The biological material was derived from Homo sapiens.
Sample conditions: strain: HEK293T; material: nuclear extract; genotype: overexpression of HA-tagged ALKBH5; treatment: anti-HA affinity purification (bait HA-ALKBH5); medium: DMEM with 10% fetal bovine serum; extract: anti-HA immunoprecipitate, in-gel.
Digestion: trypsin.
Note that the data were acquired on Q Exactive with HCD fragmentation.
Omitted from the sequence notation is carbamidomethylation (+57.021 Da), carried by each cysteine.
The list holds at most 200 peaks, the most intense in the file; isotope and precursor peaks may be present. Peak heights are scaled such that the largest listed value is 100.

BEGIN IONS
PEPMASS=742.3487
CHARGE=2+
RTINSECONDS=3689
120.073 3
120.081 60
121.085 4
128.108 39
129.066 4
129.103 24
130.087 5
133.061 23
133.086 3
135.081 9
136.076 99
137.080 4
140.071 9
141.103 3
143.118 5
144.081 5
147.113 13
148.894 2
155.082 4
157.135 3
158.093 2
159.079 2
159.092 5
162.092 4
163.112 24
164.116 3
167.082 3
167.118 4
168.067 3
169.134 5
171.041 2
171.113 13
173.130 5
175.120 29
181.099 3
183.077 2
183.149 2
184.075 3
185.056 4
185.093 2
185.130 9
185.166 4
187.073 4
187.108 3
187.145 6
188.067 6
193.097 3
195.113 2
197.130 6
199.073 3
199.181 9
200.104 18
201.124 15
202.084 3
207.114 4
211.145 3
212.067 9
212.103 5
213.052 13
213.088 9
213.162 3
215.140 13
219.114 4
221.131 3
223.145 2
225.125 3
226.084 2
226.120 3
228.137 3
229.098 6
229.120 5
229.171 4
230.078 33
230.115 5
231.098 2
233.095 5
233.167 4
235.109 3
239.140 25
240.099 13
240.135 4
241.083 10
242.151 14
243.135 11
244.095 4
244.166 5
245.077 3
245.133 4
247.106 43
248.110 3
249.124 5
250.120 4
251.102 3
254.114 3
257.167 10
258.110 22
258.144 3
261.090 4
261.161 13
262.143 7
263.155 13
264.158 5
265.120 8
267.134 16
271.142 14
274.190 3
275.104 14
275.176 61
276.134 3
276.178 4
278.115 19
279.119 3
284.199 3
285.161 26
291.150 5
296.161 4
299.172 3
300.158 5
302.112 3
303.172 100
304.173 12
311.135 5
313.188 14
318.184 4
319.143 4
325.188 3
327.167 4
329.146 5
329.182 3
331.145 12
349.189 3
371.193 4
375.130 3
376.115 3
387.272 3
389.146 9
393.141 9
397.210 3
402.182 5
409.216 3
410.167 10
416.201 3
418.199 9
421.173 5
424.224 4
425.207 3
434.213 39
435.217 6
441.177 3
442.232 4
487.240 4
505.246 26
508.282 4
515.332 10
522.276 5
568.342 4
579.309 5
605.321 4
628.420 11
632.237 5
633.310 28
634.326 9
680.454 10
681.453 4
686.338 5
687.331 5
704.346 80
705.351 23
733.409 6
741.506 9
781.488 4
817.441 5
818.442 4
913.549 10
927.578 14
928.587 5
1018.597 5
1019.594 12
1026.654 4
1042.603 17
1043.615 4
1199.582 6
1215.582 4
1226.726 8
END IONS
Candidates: {"[Acetyl]-LFMAQALQEYNN": 0.90}
Mods: acetylation on the N-terminus
Monoisotopic mass: 1482.6813 Da
Bond coverage: 8 of 11
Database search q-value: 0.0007
Taxon: Homo sapiens
Order not shown by the fragments: L1-F2, L7-E9
Ion assignments: y1 (133.061), y2 (247.106), y3 (410.167), b2 (303.172), b3 (434.213), b4 (505.246), b5 (633.310), b6 (704.346), y2-NH3 (230.078), y3-NH3 (393.141), b2-H2O (285.161), b3-H2O (416.201), b4-H2O (487.240), b6-H2O (686.338), a1 (128.108), a2 (275.176), internal AL-CO (157.135), internal AL (185.130), internal AQ (200.104), internal QE-CO (230.115), internal QE-H2O (240.099), internal LQ (242.151), internal YN-CO (250.120), internal QE (258.110), internal AQA (271.142), internal YN (278.115), internal FM (279.119), internal QAL (313.188), internal MAQ (331.145), internal LQE (371.193), internal MAQA (402.182), internal QEY (421.173), internal ALQE (442.232), immonium F (120.081), immonium Y (136.076), immonium F isotope (121.085), immonium Y isotope (137.080), y2 isotope (248.110), a2 isotope (276.178), b2 isotope (304.173), b3 isotope (435.217), b6 isotope (705.351)